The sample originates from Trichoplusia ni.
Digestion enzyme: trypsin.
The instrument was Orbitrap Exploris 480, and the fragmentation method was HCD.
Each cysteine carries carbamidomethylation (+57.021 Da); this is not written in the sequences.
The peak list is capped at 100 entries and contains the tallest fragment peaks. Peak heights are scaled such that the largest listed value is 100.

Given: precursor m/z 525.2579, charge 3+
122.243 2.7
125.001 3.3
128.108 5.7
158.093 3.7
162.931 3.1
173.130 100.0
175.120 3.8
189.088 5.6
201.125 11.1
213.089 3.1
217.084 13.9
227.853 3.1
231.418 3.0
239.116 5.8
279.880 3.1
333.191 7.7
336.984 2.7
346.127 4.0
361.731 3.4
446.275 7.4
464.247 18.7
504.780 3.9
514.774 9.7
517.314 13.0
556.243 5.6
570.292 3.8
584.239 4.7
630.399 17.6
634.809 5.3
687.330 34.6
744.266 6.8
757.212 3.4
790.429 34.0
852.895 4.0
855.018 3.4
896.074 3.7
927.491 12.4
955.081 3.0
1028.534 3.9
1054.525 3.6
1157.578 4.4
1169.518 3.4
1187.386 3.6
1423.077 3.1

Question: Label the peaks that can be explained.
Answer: y1 +R 175.12, y3 +GT 333.19, y4 +L 446.28, y5 +A 517.31, y6 +I 630.40, y7 +C 790.43, y8 +H 927.49, y8^2+ 464.25, y9 +T 1028.53, y9^2+ 514.77, y10 +E 1157.58, y12^2+ +SE 687.33, b2 +SI 201.13, y1-NH3 158.09, y10-H2O^2+ 570.29, y11-H2O^2+ 634.81, a2 173.13, int SE-CO 189.09, int SE 217.08, int TH 239.12, int SEE 346.13

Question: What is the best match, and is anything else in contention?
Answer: SISEETHCIALGTR
Posterior probability: 99%

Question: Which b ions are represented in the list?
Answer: b2.

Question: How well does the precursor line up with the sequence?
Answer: m/z calculated: 525.2595. Resulting error: -3.0 ppm.

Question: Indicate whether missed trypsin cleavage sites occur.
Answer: It has none.

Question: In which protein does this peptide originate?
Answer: WD repeat-containing protein 43 (LOC113505087, A0A7E5WTB8), residues 69 to 82.